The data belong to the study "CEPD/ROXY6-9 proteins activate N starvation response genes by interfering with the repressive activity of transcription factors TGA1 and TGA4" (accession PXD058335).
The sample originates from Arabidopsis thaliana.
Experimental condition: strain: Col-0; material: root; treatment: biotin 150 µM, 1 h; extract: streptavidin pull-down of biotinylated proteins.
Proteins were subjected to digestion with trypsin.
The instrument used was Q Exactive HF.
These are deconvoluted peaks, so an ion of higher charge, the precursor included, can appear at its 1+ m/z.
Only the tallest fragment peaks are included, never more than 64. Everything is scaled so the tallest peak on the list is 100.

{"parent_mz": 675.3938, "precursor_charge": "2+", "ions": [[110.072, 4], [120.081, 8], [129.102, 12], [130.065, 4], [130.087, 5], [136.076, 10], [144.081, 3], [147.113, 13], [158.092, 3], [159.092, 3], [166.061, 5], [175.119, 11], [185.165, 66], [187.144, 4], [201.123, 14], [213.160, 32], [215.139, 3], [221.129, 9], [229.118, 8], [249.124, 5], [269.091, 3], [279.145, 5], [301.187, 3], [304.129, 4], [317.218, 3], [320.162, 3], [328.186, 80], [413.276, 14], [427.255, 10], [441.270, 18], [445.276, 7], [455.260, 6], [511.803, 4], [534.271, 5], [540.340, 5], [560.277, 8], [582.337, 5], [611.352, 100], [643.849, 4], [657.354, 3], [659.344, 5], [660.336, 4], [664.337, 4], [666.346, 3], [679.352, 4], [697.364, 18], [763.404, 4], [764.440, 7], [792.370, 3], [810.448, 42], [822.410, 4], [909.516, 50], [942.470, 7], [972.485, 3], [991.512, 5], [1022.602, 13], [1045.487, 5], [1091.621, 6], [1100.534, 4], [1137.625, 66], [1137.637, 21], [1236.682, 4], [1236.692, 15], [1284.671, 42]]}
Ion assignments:
m/z 110.072: H immonium
m/z 129.102: y(1)-H2O
m/z 130.087: y(1)-NH3
m/z 147.113: y(1)
m/z 185.165: a(2)
m/z 201.123: int(DI-CO)
m/z 213.160: b(2)
m/z 229.118: int(DI)
m/z 317.218: y(3)
m/z 328.186: b(3)
m/z 413.276: a(4)
m/z 427.255: int(VDIV)
m/z 441.270: b(4)
m/z 445.276: y(4)
m/z 455.260: y(8) 2+
m/z 511.803: y(9) 2+
m/z 540.340: b(5)
m/z 582.337: y(5)
m/z 679.352: y(6)-H2O
m/z 697.364: y(6)
m/z 810.448: y(7)
m/z 909.516: y(8)
m/z 1022.602: y(9)
m/z 1137.625: y(10)
m/z 1236.692: y(11)
Candidates:
  IVDIVLS(+27.99)HQGIK, high
Monoisotopic mass: 1348.7715 Da | Matched intensity: 61% | Bonds covered: 10 of 11 | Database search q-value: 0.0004 | Observed mass: 1348.773 Da